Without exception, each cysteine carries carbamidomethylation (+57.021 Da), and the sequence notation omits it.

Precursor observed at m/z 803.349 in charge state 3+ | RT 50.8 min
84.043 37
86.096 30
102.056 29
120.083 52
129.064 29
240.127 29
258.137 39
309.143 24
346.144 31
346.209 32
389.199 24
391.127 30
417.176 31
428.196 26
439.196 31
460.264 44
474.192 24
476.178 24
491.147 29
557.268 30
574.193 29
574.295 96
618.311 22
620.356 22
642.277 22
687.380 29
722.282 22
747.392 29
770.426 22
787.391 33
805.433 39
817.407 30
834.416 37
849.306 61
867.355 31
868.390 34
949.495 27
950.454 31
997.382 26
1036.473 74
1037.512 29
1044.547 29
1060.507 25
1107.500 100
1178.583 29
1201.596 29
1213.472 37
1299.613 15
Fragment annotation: y3+ (346.209), y4+ (460.264), y5+ (574.295), y6+ (687.380), y7+ (834.416), y9+ (1036.473), y10+ (1107.500), y11+ (1178.583), b4+ (491.147), b8+ (867.355), y2-NH3+ (258.137), y5-NH3+ (557.268), y7-CH4SO+ (770.426), y7-NH3+ (817.407), y12-CH4SO+ (1201.596), y18-H2O++ (950.454), b5-H2O+ (574.193), b8-H2O+ (849.306), b11-NH3+ (1213.472), int GA (129.064), int CET (391.127), int NNAQ (428.196), imm(E-H2O) (84.043), imm(L/I) (86.096), imm(E) (102.056), imm(F) (120.083)
ID: NSCETFGAEFSAASDM[+15.9949]INNAQK - 0.45 or NSCETFGAEFSAASDM[+15.9949]LNNAQK - 0.45
Neutral mass: 2407.025 Da

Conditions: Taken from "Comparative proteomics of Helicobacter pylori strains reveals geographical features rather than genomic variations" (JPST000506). Recorded for this sample: organism: Helicobacter pylori. The peptides come from proteins digested with trypsin.